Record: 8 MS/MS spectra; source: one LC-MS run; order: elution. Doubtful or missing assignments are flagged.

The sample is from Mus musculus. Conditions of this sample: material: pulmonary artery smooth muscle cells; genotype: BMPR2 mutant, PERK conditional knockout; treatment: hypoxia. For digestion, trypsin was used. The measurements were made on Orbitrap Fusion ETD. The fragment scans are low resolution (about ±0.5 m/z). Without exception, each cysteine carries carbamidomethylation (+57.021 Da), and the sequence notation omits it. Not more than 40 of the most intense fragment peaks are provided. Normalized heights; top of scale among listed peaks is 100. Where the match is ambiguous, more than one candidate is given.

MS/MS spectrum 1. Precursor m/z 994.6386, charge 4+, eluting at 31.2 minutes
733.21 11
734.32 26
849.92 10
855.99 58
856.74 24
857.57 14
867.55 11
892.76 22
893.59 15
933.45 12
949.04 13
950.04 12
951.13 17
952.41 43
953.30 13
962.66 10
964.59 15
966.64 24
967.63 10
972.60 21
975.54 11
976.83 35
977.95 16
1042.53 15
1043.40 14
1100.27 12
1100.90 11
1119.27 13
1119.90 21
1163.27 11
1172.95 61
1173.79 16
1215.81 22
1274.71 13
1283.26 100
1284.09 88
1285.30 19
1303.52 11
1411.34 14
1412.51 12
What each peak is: y22³⁺ (855.99), y8 (952.41), y8 13C (953.30), y28³⁺ (1100.27), y29³⁺ (1119.27), b11 or y22²⁺ (1283.26), b12 (1411.34), b12 13C (1412.51)
Possible peptides:
* GNCECGSCVCVQPGSYGDTCEKCPTCPDACSFKK - 0.60
* something else - 0.40

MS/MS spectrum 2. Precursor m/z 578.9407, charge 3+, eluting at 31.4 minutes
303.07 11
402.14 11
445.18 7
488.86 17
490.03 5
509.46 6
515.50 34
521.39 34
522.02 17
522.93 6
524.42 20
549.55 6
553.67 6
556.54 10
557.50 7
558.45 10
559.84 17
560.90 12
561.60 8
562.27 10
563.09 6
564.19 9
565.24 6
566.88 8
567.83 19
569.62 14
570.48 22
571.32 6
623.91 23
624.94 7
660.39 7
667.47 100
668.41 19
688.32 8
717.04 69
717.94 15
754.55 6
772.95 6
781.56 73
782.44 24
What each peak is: b2 (303.07), b3 (402.14), y9²⁺ (488.86), y15³⁺ (521.39), y10²⁺ (524.42), y11²⁺ (559.84), y12²⁺ (623.91), y13²⁺ (667.47), b6 (688.32), y14²⁺ (717.04), y15²⁺ (781.56)
Possible peptides:
* (ac)-MEVSQAASGTDGVRER - 0.90
Chemical formula: C68H115N23O28S | Theoretical neutral mass: 1733.8003 Da | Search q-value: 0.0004 | Protein match: Sarcoplasmic/endoplasmic reticulum calcium ATPase regulator ARLN (Arln, Q99M08) | Position in protein: 1-16

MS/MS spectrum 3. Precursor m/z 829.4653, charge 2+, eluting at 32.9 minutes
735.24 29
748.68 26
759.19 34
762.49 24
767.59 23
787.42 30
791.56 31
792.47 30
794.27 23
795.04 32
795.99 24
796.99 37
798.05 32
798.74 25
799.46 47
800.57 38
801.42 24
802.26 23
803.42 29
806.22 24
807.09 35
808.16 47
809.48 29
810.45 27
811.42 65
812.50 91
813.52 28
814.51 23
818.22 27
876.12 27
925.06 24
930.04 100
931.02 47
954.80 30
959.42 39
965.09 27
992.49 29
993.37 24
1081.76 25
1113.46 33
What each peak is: no assignments
Possible peptides:
* GIGKGSSAADKVVAEIR - 0.60
* something else - 0.40

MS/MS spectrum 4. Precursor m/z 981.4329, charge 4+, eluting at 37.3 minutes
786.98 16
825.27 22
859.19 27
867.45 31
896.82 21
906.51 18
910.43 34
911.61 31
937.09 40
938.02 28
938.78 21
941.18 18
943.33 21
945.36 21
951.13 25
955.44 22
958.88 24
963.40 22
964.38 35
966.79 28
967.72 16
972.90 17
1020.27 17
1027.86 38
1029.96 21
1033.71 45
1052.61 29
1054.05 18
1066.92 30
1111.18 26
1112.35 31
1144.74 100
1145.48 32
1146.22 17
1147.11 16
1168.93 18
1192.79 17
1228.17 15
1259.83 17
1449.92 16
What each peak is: y22³⁺ (786.98), b8 (825.27), y17²⁺ (867.45), y29³⁺ (1033.71), y21²⁺ (1111.18), y31³⁺ (1112.35), y32³⁺ (1144.74), b36³⁺ (1259.83), y27²⁺ (1449.92)
Possible peptides:
* TAMSTPHVAEPAENEHDEQDENGAEASAELRADAMAK - 0.90
Chemical formula: C158H248N48O65S2 | Theoretical neutral mass: 3921.7018 Da | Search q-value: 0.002 | Protein match: Moesin (Msn, P26041) | Position in protein: 465-501

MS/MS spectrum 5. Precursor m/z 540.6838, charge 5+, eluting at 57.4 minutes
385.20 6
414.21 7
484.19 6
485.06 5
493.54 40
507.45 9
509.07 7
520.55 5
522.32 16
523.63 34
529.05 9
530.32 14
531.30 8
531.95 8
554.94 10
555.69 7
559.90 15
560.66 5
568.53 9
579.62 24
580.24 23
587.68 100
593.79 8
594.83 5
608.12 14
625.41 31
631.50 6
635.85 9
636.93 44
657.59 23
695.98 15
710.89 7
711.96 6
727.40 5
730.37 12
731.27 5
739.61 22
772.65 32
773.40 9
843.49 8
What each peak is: b4 (385.20), b5 (484.19), y16³⁺ (568.53), y17³⁺ (587.68), y18³⁺ (625.41), y19³⁺ (657.59), y20³⁺ (695.98), b7 (730.37), b7 13C (731.27), y21³⁺ (739.61), y22³⁺ (772.65)
Possible peptides:
* GVDIVMDPLGGSDTAKGYHLLKPMGK - 0.90
Chemical formula: C119H195N31O36S2 | Theoretical neutral mass: 2698.3822 Da | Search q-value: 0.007 | Protein match: Synaptic vesicle membrane protein VAT-1 homolog (Vat1, Q62465) | Position in protein: 269-294

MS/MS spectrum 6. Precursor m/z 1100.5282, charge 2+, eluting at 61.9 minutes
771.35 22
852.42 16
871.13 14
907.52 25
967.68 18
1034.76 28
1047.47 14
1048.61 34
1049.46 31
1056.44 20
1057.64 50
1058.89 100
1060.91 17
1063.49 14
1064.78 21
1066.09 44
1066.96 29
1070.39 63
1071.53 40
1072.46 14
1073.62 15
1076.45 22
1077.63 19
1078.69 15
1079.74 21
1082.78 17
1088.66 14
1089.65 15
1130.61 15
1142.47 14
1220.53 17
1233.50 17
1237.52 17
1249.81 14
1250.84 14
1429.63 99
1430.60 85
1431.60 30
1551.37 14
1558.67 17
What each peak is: b6 (771.35), y7 (852.42), b8 (967.68), y9 (1070.39), y9 13C (1071.53), b9 (1130.61), y10 (1233.50), y12 (1429.63), y12 13C (1430.60)
Possible peptides:
* KAQEWQPVYSMSQLSFDR - 0.60
* something else - 0.40

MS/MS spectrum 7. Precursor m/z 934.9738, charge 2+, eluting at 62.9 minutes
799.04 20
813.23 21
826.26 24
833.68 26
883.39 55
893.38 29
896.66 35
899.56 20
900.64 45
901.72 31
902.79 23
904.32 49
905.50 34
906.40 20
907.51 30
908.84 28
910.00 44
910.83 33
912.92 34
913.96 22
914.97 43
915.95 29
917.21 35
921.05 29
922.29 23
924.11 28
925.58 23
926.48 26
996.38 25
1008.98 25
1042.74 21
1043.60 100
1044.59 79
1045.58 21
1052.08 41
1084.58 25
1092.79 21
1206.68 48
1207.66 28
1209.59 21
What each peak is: b6 (826.26), y7 (833.68), y9 (1043.60), y9 13C (1044.59), y10 (1206.68), y10 13C (1207.66)
Possible peptides:
* LCQTCYPLFQQVAIK - 0.60
* something else - 0.40

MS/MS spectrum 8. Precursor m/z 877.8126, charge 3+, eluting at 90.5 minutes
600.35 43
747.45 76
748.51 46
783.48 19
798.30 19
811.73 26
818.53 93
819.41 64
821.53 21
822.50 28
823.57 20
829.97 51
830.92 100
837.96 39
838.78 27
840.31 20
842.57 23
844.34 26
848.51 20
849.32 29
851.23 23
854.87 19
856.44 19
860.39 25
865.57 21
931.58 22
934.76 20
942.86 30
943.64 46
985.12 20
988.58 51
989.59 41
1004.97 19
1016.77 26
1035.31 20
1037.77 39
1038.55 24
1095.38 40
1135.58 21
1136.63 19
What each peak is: y6 (600.35), y7 (747.45), y7 13C (748.51), y8 (818.53), b15²⁺ (822.50), b16²⁺ (851.23), y9 (931.58), b18²⁺ (942.86), y10 (988.58), y10 13C (989.59), b19²⁺ (1016.77), y20²⁺ (1095.38), y11 (1135.58), y11 13C (1136.63)
Possible peptides:
* IAGSNPDLKPVQEFFGLAFPGSVLK - 0.90
Chemical formula: C124H191N29O34 | Theoretical neutral mass: 2630.4108 Da | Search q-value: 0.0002 | Protein match: Phospholipid-transporting ATPase ABCA1 (Abca1, P41233) | Position in protein: 2145-2169